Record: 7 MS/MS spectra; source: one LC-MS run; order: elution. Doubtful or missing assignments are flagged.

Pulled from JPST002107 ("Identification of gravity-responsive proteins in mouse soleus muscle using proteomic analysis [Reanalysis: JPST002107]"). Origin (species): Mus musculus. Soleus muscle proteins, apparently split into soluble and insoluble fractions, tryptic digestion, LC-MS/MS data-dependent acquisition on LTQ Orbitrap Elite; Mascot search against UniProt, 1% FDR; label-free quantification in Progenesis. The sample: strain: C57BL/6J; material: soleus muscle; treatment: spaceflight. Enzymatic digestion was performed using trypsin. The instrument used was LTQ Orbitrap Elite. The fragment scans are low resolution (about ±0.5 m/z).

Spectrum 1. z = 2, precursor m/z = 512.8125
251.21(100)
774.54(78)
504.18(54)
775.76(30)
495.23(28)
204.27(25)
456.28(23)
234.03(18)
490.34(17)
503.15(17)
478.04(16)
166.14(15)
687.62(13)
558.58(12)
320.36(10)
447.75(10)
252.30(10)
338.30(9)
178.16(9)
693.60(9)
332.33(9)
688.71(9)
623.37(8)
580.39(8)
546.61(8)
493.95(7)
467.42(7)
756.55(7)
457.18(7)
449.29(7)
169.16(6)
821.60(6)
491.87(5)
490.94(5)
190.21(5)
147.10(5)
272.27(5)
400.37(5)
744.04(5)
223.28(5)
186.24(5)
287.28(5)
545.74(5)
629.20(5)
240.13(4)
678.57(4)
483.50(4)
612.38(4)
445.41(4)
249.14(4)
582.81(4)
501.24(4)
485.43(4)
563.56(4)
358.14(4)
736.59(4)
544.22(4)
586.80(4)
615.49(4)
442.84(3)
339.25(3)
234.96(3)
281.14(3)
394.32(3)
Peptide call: IHSEILKK[+57.0215]
Chance of being right: 35%
Could also be: IHSEILK[+57.0215]K (prob. 35%)
Same sequence; the site is what is uncertain.
Fragment ions for the first candidate: 204.27 -> y1 +K[+57.0215] | 332.33 -> y2 +K | 445.41 -> y3 +L | 558.58 -> y4 +I | 687.62 -> y5 +E | 774.54 -> y6 +S | 456.28 -> y7++ +H | 251.21 -> b2 +IH | 338.30 -> b3 +S | 467.42 -> b4 +E | 580.39 -> b5 +I | 693.60 -> b6 +L | 821.60 -> b7 +K | 186.24 -> y1-H2O | 756.55 -> y6-H2O | 320.36 -> b3-H2O | 449.29 -> b4-H2O | 223.28 -> a2 | 504.18 -> precursor-H2O++

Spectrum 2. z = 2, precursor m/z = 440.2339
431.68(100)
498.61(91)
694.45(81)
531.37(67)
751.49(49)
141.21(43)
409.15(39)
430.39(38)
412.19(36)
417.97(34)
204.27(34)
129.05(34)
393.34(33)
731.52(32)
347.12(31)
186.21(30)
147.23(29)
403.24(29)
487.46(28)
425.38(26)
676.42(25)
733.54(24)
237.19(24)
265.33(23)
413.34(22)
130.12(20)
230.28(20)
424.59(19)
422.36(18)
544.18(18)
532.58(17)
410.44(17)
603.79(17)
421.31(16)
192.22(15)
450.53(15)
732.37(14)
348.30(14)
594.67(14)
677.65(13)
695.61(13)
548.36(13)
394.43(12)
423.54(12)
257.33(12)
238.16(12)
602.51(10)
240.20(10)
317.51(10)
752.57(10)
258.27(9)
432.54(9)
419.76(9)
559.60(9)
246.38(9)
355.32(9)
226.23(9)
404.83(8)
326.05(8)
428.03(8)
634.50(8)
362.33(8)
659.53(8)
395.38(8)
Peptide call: KGE[+57.0215]DFVK
Chance of being right: 20%
Could also be: KGED[+57.0215]FVK (prob. 15%); K[+57.0215]GEDFVK (prob. 15%); [+57.0215]-KGEDFVK (prob. 10%)
Same sequence; the site is what is uncertain.
Fragment ions for the first candidate: 147.23 -> y1 +K | 246.38 -> y2 +V | 393.34 -> y3 +F | 694.45 -> y5 +E[+57.0215]D | 751.49 -> y6 +G | 186.21 -> b2 +KG | 733.54 -> b6 | 676.42 -> y5-H2O | 355.32 -> b3-NH3 | 431.68 -> precursor-H2O++ | 394.43 -> y3 13C | 695.61 -> y5 13C | 752.57 -> y6 13C

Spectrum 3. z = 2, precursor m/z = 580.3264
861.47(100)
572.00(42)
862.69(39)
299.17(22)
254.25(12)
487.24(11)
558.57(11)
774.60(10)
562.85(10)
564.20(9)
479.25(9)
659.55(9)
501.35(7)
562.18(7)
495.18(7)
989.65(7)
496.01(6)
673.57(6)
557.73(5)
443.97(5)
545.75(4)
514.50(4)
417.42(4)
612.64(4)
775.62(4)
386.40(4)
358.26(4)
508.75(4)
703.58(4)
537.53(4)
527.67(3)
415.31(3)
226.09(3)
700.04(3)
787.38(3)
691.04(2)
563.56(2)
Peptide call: [+57.0215]-LKSDTAAAAVR
Chance of being right: 75%
Could also be: none close
Fragment ions: 487.24 -> y5 | 558.57 -> y6 +A | 659.55 -> y7 +T | 774.60 -> y8 +D | 861.47 -> y9 +S | 989.65 -> y10 +K | 299.17 -> b2 +[+57.0215]-LK | 386.40 -> b3 +S | 501.35 -> b4 +D | 673.57 -> b6 +TA | 358.26 -> a3 | 775.62 -> y8 13C

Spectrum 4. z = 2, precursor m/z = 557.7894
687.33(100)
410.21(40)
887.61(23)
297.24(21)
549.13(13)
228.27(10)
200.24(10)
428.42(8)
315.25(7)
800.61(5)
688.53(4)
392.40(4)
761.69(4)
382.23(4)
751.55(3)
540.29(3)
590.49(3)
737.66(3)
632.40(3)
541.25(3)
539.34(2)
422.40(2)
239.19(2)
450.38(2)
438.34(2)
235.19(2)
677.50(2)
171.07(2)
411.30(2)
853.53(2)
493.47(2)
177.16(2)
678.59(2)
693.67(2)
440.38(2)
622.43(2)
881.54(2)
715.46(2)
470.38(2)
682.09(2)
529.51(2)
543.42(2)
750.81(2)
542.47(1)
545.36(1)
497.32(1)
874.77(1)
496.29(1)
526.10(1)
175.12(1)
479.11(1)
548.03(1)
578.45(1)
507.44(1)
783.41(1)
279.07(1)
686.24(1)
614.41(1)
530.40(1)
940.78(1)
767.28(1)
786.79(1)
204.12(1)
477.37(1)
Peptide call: [+57.0215]-GLSLPPAC[+57.0215]SR
Chance of being right: 65%
Could also be: none close
Fragment ions: 422.40 -> y3 +C[+57.0215]SR | 590.49 -> y5 +PA | 687.33 -> y6 +P | 800.61 -> y7 +L | 887.61 -> y8 +S | 228.27 -> b2 +[+57.0215]-GL | 315.25 -> b3 +S | 428.42 -> b4 +L | 297.24 -> b3-H2O | 410.21 -> b4-H2O | 200.24 -> a2 | 549.13 -> precursor-H2O++ | 411.30 -> b4-H2O 13C

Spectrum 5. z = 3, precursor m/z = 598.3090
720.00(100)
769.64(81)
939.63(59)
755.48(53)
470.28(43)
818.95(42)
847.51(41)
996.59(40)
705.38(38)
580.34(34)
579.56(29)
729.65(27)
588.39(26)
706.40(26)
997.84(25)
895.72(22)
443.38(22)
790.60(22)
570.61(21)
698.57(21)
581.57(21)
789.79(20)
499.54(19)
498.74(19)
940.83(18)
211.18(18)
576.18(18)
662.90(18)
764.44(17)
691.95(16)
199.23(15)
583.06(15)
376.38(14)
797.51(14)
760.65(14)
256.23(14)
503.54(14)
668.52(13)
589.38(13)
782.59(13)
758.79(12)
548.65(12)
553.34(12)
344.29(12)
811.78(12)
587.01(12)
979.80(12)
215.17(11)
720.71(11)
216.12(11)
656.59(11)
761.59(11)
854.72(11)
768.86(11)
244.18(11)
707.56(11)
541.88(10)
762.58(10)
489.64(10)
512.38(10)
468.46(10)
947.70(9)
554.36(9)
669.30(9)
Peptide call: VGVVDEVVPEDQVH[+57.0215]SK
Chance of being right: 15%
Could also be: VGVVDEVVPED[+57.0215]QVHSK (prob. 15%); VGVVDEVVPE[+57.0215]DQVHSK (prob. 5%)
Same sequence; the site is what is uncertain.
Fragment ions for the first candidate: 996.59 -> y8 | 498.74 -> y8++ | 548.65 -> y9++ +V | 720.00 -> y12++ +DEV | 769.64 -> y13++ +V | 818.95 -> y14++ +V | 847.51 -> y15++ +G | 256.23 -> b3 +VGV | 470.28 -> b5 +VD | 698.57 -> b7 +EV | 797.51 -> b8 +V | 512.38 -> b10++ +PE

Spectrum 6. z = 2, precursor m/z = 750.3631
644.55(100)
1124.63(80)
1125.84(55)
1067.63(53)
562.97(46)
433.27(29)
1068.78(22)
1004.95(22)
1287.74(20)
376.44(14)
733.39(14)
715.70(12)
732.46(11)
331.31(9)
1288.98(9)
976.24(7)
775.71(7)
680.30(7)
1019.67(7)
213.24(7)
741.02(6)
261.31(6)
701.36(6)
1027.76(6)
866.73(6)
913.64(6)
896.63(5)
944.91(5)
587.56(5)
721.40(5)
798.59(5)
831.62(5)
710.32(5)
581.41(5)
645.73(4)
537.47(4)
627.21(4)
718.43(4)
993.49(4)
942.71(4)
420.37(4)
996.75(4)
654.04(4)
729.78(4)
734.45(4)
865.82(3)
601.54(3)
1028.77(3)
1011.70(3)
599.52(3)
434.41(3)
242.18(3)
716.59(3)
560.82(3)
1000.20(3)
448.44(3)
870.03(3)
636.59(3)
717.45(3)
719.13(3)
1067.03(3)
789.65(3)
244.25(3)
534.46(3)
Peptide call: unidentified

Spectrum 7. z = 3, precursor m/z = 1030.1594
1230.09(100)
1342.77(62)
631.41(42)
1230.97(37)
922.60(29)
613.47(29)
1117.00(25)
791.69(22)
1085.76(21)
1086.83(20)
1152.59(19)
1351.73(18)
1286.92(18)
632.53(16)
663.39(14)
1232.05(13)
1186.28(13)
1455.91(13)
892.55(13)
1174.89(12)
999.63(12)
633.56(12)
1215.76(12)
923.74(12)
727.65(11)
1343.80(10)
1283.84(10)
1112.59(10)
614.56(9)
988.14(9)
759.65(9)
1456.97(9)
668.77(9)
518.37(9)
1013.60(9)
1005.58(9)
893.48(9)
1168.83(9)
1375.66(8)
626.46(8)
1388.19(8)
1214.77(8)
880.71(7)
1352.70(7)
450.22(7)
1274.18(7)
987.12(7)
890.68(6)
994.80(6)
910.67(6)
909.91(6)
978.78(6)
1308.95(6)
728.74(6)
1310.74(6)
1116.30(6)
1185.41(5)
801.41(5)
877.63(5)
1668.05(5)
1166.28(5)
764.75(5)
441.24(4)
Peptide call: C[+39.9949]FVKLPEGTTPEKYLGAEYMQSVGNMR
Chance of being right: 35%
Could also be: none close
Fragment ions: 663.39 -> y6 | 791.69 -> y7 +Q | 922.60 -> y8 +M | 1085.76 -> y9 +Y | 1214.77 -> y10 +E | 1455.91 -> y13 +LGA | 987.12 -> y17++ | 1117.00 -> y20++ +GTT | 518.37 -> b4 | 631.41 -> b5 +L | 613.47 -> b5-H2O | 1342.77 -> y12 or b12 | 614.56 -> b5-H2O 13C | 632.53 -> b5 13C | 923.74 -> y8 13C | 1456.97 -> y13 13C